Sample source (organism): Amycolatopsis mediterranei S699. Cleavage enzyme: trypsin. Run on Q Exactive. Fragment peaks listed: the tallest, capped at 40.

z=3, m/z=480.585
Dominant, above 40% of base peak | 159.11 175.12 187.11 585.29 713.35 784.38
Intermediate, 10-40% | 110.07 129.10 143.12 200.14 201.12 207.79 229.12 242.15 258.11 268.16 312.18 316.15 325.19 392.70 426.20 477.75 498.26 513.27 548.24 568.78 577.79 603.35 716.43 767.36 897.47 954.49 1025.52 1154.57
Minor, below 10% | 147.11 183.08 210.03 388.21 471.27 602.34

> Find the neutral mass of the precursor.
1438.733 Da [(m/z − 1.00728) × 3].

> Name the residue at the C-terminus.
Arginine [R].

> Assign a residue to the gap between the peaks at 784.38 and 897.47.
With a residue mass of 113.08, leucine or isoleucine (L/I) matches the gap of 113.09.

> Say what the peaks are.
{"110.07": "immonium H", "159.11": "a_2", "175.12": "y_1", "187.11": "b_2", "201.12": "VE-CO internal", "229.12": "VE internal", "242.15": "AGI internal", "258.11": "EAG internal", "268.16": "b_3-H2O", "312.18": "y_2", "316.15": "SVE internal", "392.70": "y_6++", "477.75": "y_8++", "498.26": "y_3", "513.27": "y_9++", "568.78": "y_10-H2O++", "577.79": "y_10++", "585.29": "y_4", "713.35": "y_5", "767.36": "y_6-NH3", "784.38": "y_6", "897.47": "y_7", "954.49": "y_8", "1025.52": "y_9", "1154.57": "y_10"}

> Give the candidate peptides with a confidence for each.
VSVEAGIAQSWHR
Reliability: 0.99

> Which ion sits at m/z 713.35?
m/z 713.35 is identified as y_5, representing the last 5 residues (QSWHR), charge 1+.

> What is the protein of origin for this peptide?
Transketolase (RAM_14275, A0A9R0NVE1), residues 640 to 652.

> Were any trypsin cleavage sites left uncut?
No missed sites.